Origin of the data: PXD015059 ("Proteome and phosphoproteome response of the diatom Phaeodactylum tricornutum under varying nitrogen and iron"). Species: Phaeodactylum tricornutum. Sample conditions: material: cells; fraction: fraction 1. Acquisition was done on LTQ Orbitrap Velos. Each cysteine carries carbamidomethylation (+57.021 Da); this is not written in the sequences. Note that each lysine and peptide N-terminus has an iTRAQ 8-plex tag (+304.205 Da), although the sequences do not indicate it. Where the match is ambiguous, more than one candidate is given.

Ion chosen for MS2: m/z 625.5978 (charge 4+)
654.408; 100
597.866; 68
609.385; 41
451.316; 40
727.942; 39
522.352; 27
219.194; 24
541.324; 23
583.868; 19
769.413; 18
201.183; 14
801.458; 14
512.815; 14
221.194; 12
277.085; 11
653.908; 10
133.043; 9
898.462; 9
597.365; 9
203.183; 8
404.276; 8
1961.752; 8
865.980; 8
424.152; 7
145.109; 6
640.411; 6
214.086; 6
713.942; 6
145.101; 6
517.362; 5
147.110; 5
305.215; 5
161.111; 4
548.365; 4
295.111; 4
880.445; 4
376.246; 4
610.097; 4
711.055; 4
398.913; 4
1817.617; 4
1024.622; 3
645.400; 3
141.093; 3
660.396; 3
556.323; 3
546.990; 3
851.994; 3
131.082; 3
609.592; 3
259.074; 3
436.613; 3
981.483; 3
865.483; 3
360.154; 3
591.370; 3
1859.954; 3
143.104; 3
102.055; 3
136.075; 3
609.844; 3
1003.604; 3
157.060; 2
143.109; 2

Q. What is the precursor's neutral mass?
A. Subtract 1.00728 from the m/z and multiply the result by 4: 2498.362 Da.

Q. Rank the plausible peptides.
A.
  ATKDGLLFM(ox)ECSAK - 0.99

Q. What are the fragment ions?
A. E immonium 102.055; C(cam) immonium 133.043; int(M(ox)E-18) 259.074; int(M(ox)E) 277.085; int(FM(ox)) 295.111; intact tag 305.215; b1 376.246; int(FM(ox)E) 424.152; y1 451.316; b4(2+) 512.815; y2 522.352; b5(2+) 541.324; y3-18 591.370; b6(2+) 597.866; y3 609.385; precursor-64(4+) 609.592; precursor-64(4+) 13C 609.844; precursor-64(4+) 13C2 610.097; b7-18(2+) 645.400; b7(2+) 654.408; b8(2+) 727.942; y4 769.413; b9(2+) 801.458; b10(2+) 865.980; y5-18 880.445; y5 898.462; y6-64 981.483; b4 1024.622

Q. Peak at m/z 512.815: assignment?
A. The identity of the m/z 512.815 peak is b4(2+): the first 4 residues (ATKD), charge 2+.

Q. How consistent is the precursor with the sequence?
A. The theoretical value, m/z 625.5983, yields a relative error of -0.8 ppm.